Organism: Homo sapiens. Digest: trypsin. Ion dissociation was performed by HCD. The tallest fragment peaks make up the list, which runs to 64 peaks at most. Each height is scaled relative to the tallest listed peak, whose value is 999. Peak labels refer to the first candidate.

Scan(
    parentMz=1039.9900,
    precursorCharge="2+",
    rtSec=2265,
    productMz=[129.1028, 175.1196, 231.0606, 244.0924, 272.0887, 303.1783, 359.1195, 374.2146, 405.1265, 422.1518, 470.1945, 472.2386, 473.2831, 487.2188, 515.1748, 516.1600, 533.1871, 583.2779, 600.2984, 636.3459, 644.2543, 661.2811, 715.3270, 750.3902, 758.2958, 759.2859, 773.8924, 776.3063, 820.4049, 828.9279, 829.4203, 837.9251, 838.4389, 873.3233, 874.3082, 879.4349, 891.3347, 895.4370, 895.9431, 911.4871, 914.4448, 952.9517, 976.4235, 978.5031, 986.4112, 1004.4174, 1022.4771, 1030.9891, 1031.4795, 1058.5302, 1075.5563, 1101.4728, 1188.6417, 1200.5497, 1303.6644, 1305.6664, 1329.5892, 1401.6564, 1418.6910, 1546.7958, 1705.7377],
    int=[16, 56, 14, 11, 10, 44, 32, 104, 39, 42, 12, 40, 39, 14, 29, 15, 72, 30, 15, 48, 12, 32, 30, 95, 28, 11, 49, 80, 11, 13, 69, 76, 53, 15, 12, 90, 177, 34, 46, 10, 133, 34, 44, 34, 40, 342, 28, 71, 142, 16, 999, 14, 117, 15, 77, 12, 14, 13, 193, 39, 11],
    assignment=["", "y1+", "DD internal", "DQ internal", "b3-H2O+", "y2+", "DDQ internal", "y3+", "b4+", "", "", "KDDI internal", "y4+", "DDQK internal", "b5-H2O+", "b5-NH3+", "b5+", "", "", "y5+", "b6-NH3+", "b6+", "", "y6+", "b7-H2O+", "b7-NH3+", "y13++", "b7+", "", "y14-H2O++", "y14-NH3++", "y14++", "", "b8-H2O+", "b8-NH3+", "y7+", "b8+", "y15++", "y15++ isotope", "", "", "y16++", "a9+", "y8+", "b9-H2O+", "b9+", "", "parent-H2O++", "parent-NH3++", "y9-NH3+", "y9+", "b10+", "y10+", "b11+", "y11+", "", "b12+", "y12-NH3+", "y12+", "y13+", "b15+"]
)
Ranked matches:
1) SSDDQKDDIPVENYVAQR, probability 0.99
Formula: C86H135N25O35 | Backbone bonds with an ion: 16 of 17 | Source protein: Probable tubulin polyglutamylase TTLL9 (TTLL9, Q3SXZ7) | Location: 195-212 | Species: Homo sapiens | Observed mass: 2077.965 Da | Order taken from the database: none